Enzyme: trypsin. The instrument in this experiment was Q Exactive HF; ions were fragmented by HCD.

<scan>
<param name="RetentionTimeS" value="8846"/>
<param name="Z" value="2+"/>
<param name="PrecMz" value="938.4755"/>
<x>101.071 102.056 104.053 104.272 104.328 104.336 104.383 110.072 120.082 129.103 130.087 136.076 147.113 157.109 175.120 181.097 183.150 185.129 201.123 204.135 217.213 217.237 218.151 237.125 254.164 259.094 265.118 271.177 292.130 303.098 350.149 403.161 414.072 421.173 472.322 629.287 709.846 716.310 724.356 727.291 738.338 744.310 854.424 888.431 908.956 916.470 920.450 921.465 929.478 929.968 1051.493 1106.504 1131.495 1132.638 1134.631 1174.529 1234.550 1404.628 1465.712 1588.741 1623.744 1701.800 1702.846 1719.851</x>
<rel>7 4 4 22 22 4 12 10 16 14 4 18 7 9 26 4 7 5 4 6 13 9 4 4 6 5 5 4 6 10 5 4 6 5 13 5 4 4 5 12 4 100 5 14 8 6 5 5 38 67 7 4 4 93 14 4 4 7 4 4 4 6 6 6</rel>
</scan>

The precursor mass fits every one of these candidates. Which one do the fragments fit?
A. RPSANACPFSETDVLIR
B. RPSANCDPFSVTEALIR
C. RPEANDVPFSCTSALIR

Pick B, RPSANCDPFSVTEALIR.

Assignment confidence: 99%
Peak assignments: immonium E = 102.06, immonium F = 120.08, y1-H2O = 157.11, y1 = 175.12, internal AL = 185.13, internal VT = 201.12, b2 = 254.16, y2-NH3 = 271.18, y4 = 472.32, b6 = 629.29, y13-NH3 2+ = 724.36, b7-NH3 = 727.29, b14 2+ = 738.34, b7 = 744.31, parent-H2O 2+ = 929.48, parent-NH3 2+ = 929.97, y10 = 1132.64, b11 = 1174.53, b13 = 1404.63, b15 = 1588.74, b16 = 1701.80, y16 = 1719.85